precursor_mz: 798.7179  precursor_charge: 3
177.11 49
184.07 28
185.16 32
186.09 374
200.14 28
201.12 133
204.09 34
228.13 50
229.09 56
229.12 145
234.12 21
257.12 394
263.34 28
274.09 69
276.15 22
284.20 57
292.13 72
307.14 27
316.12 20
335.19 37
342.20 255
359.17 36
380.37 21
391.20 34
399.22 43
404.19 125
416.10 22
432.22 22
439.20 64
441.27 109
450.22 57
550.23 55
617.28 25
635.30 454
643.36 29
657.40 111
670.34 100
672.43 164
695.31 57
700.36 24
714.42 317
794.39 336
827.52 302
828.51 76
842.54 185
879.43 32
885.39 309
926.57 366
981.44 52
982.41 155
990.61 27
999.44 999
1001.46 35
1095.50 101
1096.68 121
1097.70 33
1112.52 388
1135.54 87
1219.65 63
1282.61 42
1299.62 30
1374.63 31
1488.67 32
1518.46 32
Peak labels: b2 = 186.09; internal-QV-CO = 200.14; internal-QV = 228.13; internal-NN = 229.09; b3 = 257.12; internal-YQ = 292.13; y3 = 335.19; internal-YQV = 391.20; b4 = 404.19; y4-H2O = 432.22; internal-FYQ = 439.20; y4 = 450.22; y6-H2O = 617.28; y6 = 635.30; b6 = 695.31; b7 = 794.39; y8 = 885.39; y9-H2O = 981.44; y9-NH3 = 982.41; y9 = 999.44; y10-NH3 = 1095.50; y10 = 1112.52; b10 = 1135.54; b11 = 1282.61
Hits:
1. [+57.0215]-GAAFYQVINNFINSYGQDTSK | 75%

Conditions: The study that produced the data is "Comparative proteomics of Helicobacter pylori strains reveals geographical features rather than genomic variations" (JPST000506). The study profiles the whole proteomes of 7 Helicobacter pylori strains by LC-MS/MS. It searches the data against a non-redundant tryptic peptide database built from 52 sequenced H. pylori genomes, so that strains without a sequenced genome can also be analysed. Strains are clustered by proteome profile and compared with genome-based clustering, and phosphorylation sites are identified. Proteins were cut into peptides with trypsin.